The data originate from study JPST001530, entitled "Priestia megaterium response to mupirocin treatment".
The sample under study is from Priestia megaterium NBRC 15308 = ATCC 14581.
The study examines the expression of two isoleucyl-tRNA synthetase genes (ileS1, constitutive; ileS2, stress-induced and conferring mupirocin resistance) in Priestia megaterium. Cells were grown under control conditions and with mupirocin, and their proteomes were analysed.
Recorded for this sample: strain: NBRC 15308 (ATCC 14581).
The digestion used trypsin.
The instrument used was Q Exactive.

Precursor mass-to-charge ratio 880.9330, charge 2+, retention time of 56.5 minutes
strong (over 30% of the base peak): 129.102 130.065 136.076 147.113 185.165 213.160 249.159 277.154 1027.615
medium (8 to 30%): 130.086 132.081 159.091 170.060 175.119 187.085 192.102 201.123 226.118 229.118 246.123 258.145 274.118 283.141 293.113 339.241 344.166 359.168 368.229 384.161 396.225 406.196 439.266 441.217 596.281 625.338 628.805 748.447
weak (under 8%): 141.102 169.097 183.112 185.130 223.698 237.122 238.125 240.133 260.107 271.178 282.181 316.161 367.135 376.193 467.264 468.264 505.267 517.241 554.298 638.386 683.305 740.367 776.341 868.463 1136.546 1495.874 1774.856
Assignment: LYEVMQEKDAIYMK (99%)
Formula: C79H125N17O24S2
Calculated monoisotopic mass: 1759.8525 Da
Share of listed intensity explained: 53%
Bonds covered: 9 of 13
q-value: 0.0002
Taxon: Priestia megaterium
Neutral mass: 1759.851 Da
Residues the ladder does not order: L1-Y2, M5-E7, Y12-M13
Peak assignments:
- y1-H2O, 129.102
- y1-NH3, 130.086
- immonium Y, 136.076
- y1, 147.113
- int(AI), 185.130
- int(EV-CO), 201.123
- int(EV), 229.118
- int(EK-H2O), 240.133
- a2, 249.159
- int(EK), 258.145
- int(MQ), 260.107
- b2, 277.154
- int(YE), 293.113
- b3, 406.196
- y3, 441.217
- b4, 505.267
- int(MQEK), 517.241
- y4, 554.298
- y5, 625.338
- y10^2, 628.805
- y6, 740.367
- y7, 868.463
- b9, 1136.546